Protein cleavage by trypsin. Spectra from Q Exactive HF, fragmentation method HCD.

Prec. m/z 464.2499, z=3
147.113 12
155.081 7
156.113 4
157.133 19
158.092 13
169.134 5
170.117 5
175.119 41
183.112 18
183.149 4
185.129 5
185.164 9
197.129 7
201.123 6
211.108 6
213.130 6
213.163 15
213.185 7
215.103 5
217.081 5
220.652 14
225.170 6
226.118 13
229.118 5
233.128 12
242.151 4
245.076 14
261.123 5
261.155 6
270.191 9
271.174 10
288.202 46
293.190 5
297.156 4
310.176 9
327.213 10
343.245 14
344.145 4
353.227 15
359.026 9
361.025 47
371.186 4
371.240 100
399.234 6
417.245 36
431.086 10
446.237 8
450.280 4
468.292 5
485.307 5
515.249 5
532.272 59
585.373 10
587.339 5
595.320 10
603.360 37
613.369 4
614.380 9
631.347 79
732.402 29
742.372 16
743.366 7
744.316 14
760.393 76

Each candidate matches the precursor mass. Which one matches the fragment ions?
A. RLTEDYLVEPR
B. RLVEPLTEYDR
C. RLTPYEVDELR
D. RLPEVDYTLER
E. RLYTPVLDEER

Option C.

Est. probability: 0.99
Interpreted peaks: y1 +R (175.119), y2 +L (288.202), y3 +E (417.245), y4 +D (532.272), b2 +RL (270.191), b3 +T (371.240), b4 +P (468.292), b6 +YE (760.393), y1-17 (158.092), y2-17 (271.174), y3-18 (399.234), y4-17 (515.249), y6-18 (742.372), b3-18 (353.227), b4-18 (450.280), b6-17 (743.366), a3 (343.245), a6 (732.402), int. EV-28 (201.123), int. EV-18 (211.108), int. VD (215.103), int. DE-28 (217.081), int. EV (229.118), int. PY-28 (233.128), int. DE (245.076), int. PY (261.123), int. EVD (344.145)